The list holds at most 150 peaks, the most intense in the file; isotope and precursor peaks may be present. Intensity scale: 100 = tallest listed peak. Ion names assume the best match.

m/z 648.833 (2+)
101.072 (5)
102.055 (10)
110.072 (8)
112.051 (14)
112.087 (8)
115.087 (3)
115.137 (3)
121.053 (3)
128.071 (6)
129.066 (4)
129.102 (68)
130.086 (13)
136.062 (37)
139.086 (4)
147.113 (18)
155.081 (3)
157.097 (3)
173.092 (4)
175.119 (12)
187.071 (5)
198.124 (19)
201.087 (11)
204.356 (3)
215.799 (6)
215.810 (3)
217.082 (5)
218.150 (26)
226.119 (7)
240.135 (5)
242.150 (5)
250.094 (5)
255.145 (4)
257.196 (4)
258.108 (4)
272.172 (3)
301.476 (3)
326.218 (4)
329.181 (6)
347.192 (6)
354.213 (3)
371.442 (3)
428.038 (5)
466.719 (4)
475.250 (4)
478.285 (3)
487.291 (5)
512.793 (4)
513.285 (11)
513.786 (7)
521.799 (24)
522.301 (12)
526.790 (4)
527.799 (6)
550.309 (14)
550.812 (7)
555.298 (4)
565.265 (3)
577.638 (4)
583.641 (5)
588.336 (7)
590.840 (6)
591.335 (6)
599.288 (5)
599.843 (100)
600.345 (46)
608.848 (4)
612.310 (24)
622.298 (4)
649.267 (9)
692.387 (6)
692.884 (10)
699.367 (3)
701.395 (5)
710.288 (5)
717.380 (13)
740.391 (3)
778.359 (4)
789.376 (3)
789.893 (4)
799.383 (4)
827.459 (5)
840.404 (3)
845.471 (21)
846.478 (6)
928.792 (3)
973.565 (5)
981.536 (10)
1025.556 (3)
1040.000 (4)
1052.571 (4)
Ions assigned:
147.11 y1
218.15 y2
347.19 y3
475.25 y4
588.34 y5
717.38 y6
845.47 y7
973.57 y8
487.29 y8 2+
599.29 y10 2+
157.10 b2
130.09 y1-NH3
329.18 y3-H2O
699.37 y6-H2O
827.46 y7-H2O
478.29 y8-H2O 2+
521.80 y9-H3PO4 2+
550.31 y10-H3PO4 2+
139.09 b2-H2O
226.12 b3-H3PO4
354.21 b4-H3PO4
981.54 b9-H3PO4
1052.57 b10-H3PO4
526.79 b10-H3PO4 2+
129.10 a2
599.84 prec-H3PO4 2+
173.09 EA-CO internal
201.09 EA internal
242.15 IQ internal
257.20 KK internal
258.11 QE internal
101.07 Imm-Q
102.06 Imm-E
522.30 y9-H3PO4 2+ isotope
550.81 y10-H3PO4 2+ isotope
600.35 prec-H3PO4 2+ isotope
846.48 y7 isotope
Ranking:
1) VGS[Phospho]KKEIQEAK	confident
Matched intensity: 60%
From protein: Rab5 GDP/GTP exchange factor (RABGEF1, Q9UJ41)
Location: 111-121
Observed mass: 1295.651 Da

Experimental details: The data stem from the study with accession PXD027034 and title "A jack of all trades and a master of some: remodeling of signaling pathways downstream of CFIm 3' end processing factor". Species sampled: Homo sapiens. Sample details: material: cultured cells (cell line). Acquisition instrument: Q Exactive HF.